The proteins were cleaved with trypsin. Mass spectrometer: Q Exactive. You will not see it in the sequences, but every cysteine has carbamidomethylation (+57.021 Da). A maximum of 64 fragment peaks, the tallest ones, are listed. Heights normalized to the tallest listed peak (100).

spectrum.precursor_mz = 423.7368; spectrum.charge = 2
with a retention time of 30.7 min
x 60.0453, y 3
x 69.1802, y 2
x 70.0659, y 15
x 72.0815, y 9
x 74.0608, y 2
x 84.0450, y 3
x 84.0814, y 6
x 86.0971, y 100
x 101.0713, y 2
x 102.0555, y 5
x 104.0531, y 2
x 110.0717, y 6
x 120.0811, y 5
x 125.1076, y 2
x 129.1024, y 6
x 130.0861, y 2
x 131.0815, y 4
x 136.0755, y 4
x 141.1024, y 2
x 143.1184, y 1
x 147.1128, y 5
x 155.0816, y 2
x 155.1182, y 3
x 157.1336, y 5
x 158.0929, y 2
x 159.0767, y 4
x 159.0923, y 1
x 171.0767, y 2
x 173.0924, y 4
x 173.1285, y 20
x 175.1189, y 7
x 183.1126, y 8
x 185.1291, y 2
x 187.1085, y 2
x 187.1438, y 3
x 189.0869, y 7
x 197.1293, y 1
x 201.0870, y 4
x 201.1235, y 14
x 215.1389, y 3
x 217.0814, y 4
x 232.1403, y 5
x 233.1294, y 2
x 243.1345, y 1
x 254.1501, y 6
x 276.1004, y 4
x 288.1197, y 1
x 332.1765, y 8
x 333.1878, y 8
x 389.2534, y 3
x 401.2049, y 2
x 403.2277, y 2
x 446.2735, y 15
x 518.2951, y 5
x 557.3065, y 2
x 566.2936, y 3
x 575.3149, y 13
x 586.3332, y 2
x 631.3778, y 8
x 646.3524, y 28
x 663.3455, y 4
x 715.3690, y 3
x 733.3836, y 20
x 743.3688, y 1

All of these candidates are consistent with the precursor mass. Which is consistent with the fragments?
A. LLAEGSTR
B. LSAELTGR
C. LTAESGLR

Which one? B, LSAELTGR. The number of matched b and y ions is 2 for A, 9 for B and 3 for C.

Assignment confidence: high, 99%
Annotation: [(175.1189, "y1"), (232.1403, "y2"), (333.1878, "y3"), (446.2735, "y4"), (575.3149, "y5"), (646.3524, "y6"), (733.3836, "y7"), (201.1235, "b2"), (401.2049, "b4"), (158.0929, "y1-NH3"), (557.3065, "y5-H2O"), (715.3690, "y7-H2O"), (183.1126, "b2-H2O"), (254.1501, "b3-H2O"), (173.1285, "a2"), (131.0815, "int SA-CO"), (159.0767, "int SA"), (173.0924, "int AE-CO"), (187.1438, "int LT-CO"), (197.1293, "int LT-H2O"), (201.0870, "int AE"), (215.1389, "int LT"), (243.1345, "int EL"), (288.1197, "int SAE"), (60.0453, "immonium S"), (74.0608, "immonium T"), (84.0450, "immonium E-H2O"), (86.0971, "immonium L/I"), (102.0555, "immonium E")]